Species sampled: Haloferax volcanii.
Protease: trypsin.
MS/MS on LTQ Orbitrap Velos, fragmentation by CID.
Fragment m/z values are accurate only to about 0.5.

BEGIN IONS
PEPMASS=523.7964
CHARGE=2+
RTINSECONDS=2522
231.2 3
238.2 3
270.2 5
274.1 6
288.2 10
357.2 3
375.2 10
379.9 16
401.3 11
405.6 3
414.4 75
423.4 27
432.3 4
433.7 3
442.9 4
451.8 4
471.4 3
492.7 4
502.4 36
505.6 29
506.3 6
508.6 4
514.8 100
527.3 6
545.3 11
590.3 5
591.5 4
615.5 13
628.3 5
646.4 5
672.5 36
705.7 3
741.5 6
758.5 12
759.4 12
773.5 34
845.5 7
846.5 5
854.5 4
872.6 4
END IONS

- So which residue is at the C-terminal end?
  R (arginine).

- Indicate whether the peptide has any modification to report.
  None to report.

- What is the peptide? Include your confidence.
  #1 SGETGLTILR [0.99]

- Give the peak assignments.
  {"270.2": "y2-H2O", "274.1": "b3", "288.2": "y2", "357.2": "b4-H2O", "375.2": "b4", "401.3": "y3", "432.3": "b5", "451.8": "y8++", "502.4": "y4", "514.8": "precursor-H2O++", "527.3": "b6-H2O", "545.3": "b6", "615.5": "y5", "628.3": "b7-H2O", "646.4": "b7", "672.5": "y6", "741.5": "b8-H2O", "759.4": "b8", "773.5": "y7", "854.5": "b9-H2O", "872.6": "b9"}